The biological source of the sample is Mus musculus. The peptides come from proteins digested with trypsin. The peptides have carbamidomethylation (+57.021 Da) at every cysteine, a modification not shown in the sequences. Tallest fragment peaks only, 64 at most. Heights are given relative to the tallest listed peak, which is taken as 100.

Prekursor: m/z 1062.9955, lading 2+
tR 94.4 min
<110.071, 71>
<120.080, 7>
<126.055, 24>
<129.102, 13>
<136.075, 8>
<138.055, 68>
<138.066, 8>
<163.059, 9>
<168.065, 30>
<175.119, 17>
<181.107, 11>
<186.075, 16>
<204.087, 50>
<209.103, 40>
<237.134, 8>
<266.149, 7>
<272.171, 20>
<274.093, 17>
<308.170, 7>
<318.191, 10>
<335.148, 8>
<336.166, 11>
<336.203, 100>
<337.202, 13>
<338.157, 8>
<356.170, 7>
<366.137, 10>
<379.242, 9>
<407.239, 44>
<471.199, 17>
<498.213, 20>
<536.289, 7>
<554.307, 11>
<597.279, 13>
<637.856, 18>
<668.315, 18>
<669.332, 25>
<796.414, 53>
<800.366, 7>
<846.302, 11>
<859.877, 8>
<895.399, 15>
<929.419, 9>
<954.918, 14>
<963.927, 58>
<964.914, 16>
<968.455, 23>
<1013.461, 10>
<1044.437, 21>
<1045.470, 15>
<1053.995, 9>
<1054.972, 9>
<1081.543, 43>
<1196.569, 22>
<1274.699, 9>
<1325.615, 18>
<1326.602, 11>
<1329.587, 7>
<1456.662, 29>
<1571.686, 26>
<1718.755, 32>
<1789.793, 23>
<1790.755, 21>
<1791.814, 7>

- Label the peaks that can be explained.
  * 336.203 = b3
* 110.071 = imm(H)
* 963.927 = y16^2
* 796.414 = y6
* 407.239 = b4
* 1081.543 = y9
* 209.103 = internal HA
* 1718.755 = y14
* 1456.662 = y12
* 1571.686 = y13
* 669.332 = b6
* 1789.793 = y15
* 968.455 = y8
* 1196.569 = y10
* 1044.437 = b9
* 498.213 = y3
* 668.315 = y5
* 1325.615 = y11
* 175.119 = y1
* 471.199 = internal HAFD
* 895.399 = y15^2
* 954.918 = y16-H2O^2
* 597.279 = y4
* 554.307 = b5
* 181.107 = internal HA-CO
* 1013.461 = y17^2
* 318.191 = b3-H2O
* 1053.995 = parent-H2O^2
* 379.242 = a4
* 929.419 = b8
* 136.075 = imm(Y)
* 859.877 = y14^2
* 335.148 = y2
* 237.134 = internal VH
* 1329.587 = b12
* 308.170 = internal VHA
* 536.289 = b5-H2O
* 356.170 = internal HAF
* 800.366 = b7
* 120.080 = imm(F)

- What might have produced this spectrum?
  VVHAFDMEDLGDKAVYCR (99%)

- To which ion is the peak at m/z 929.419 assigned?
  The peak at m/z 929.419 comes from b8, that is, the first 8 residues (VVHAFDME), charge 1+.

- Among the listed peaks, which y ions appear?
  y1, y2, y3, y4, y5, y6, y8, y9, y10, y11, y12, y13, y14, y15, y16 and y17.